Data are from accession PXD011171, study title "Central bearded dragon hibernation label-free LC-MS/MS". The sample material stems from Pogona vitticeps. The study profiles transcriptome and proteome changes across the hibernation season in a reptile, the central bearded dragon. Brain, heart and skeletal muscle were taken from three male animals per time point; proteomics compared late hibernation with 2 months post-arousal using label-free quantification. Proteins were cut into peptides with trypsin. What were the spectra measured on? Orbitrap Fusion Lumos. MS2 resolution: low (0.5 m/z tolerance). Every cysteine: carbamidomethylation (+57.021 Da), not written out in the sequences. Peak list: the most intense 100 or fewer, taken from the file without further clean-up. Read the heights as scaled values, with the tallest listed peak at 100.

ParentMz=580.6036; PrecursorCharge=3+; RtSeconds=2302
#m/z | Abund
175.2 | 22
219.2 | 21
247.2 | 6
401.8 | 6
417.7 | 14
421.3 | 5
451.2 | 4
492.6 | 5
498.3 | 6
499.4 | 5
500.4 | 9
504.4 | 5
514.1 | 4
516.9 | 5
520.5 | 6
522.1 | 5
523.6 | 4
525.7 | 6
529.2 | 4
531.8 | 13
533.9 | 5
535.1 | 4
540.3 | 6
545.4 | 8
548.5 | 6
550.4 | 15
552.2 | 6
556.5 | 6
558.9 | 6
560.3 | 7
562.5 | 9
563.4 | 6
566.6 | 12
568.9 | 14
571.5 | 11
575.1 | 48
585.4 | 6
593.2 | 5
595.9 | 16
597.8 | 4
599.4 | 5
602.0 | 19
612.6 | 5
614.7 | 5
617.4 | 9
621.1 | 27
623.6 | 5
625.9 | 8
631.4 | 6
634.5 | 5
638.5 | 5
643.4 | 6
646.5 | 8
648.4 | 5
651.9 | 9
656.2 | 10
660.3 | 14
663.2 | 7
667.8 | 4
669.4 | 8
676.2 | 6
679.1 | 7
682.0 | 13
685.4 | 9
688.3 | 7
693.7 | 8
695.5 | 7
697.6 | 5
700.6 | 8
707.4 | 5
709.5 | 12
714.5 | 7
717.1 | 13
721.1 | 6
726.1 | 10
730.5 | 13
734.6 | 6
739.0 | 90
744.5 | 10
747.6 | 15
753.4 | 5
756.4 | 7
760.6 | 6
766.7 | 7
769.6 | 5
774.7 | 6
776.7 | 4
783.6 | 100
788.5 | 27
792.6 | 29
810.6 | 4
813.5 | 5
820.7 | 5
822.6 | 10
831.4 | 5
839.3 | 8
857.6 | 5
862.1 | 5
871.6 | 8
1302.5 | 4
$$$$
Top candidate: FVNEVRRCEEMDR (99%)
Molecular formula: C70H114N24O24S2
Theoretical neutral mass: 1738.7879 Da
Cleavages seen: 8 of 12
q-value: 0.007
Protein: V-type proton ATPase subunit a (ATP6V0A1, A0A6J0SXZ6)
Protein positions: 51-63
Precursor neutral mass: 1738.789 Da
Ions assigned: y1 175.2; a2 219.2; b2 247.2; y9(3+) 417.7; y3 421.3; b7(2+) 451.2; y7(2+) 498.3; b8(2+) or y12(3+) 531.8; y4 550.4; b9(2+) 595.9; y9(2+) 625.9; b10(2+) 660.3; b11-H2O(2+) 717.1; b11(2+) 726.1; y11(2+) 747.6; b12(2+) 783.6; y6 839.3